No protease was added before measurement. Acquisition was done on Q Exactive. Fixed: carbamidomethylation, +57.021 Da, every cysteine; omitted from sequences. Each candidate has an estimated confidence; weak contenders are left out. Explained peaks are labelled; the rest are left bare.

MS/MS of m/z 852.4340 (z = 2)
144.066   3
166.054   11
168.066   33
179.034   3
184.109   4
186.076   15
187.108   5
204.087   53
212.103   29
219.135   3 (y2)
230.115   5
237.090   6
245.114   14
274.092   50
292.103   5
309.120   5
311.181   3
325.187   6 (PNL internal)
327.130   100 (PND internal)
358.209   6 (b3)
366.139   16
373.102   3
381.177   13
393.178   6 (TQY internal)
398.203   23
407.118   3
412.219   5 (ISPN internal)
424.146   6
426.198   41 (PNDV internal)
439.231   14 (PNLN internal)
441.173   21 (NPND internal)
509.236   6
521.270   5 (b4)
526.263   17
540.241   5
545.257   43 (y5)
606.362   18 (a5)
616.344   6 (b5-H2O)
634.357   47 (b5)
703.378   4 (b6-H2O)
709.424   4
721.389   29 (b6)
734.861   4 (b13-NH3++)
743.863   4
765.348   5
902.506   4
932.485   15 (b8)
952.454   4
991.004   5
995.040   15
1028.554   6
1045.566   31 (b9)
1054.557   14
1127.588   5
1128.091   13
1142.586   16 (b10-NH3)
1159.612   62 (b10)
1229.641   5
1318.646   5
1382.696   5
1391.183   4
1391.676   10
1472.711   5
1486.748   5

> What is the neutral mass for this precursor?
It comes to 1702.853 Da, via (m/z − 1.00728) × 2.

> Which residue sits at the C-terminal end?
Threonine [T].

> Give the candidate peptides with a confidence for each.
KTQYISPNLNPNDVT (0.99)

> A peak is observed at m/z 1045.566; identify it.
m/z 1045.566 = b9; the first 9 residues (KTQYISPNL), charge 1+.

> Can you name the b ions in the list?
b3, b4, b5, b6, b8, b9 and b10.